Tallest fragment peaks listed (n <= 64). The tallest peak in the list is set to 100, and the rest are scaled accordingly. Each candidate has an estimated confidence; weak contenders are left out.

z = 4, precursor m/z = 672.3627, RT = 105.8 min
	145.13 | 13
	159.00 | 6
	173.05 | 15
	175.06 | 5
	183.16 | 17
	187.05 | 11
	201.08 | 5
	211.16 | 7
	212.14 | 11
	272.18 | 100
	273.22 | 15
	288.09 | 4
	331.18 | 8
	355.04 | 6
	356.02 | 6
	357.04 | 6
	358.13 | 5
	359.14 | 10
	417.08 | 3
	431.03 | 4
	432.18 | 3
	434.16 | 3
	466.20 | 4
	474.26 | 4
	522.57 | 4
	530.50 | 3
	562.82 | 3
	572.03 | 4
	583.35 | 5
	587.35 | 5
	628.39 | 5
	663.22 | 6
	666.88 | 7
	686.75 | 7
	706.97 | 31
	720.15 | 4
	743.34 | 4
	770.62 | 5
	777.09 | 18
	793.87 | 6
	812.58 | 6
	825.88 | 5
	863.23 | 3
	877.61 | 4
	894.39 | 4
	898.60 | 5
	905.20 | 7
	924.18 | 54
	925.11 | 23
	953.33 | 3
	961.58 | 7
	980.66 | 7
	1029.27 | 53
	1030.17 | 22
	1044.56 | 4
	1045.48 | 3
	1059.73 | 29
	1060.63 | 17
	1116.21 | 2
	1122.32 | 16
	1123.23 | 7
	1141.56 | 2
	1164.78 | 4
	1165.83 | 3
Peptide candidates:
  ATGEPLPVISWLKEGFTFLGRDPR (prob. 99%)
Precursor mass error: -2.3 ppm
Intensity explained: 37%
Backbone bonds with an ion: 6 of 23
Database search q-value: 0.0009
Taxon: Mus musculus
Identified fragments: 272.18: y2 | 706.97: y18³⁺ | 1059.73: y18²⁺ | 777.09: y20³⁺ | 173.05: b2 | 145.13: a2 | 212.14: b3-H2O | 359.14: b4 | 331.18: a4 | 159.00: W immonium | 175.06: y1 | 1164.78: y20²⁺ | 1116.21: y19²⁺

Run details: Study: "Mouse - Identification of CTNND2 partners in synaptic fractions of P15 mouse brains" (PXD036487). Sample: Mus musculus. Experimental condition: strain: Swiss; material: brain synaptic membrane fraction; time: postnatal day 15. Proteolysis: trypsin. Fragment spectra were generated by HCD and measured on Orbitrap Fusion. MS2 resolution: low (0.5 m/z tolerance).